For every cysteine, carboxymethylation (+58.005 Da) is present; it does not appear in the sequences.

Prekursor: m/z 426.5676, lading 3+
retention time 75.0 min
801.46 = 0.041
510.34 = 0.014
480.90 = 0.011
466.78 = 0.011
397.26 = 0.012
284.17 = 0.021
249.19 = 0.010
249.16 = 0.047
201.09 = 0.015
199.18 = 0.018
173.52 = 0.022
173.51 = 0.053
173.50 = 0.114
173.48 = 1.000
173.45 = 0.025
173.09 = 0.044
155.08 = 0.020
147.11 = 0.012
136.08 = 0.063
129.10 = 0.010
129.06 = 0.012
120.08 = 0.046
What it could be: {"AEYLGSFLLHK": 0.99}
Calculated mass: 1276.6816 Da
Intensity explained: 17%
Bonds covered: 6 of 10
Observed mass: 1276.681 Da
Order not shown by the fragments: A1-E2, Y3-L4, G5-F7
Fragment annotation:
immonium Y	136.08
immonium F	120.08
a2	173.09
y7	801.46
y2	284.17
b2	201.09
y4	510.34
y1	147.11
y3	397.26
y1-H2O	129.10

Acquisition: This sample is of Sus scrofa origin. Vocal fold dECM made by NaCl lysis, nuclease and isopropanol washes, then cryomilling. Lysates run as a single stacking gel band, reduced with DTT, alkylated with iodoacetic acid, trypsin digested. Nano-LC C18 3 h gradient, Orbitrap Fusion, HCD top speed. Sample conditions: material: vocal fold; treatment: decellularized. The digest was prepared with trypsin. The data come from Orbitrap Fusion.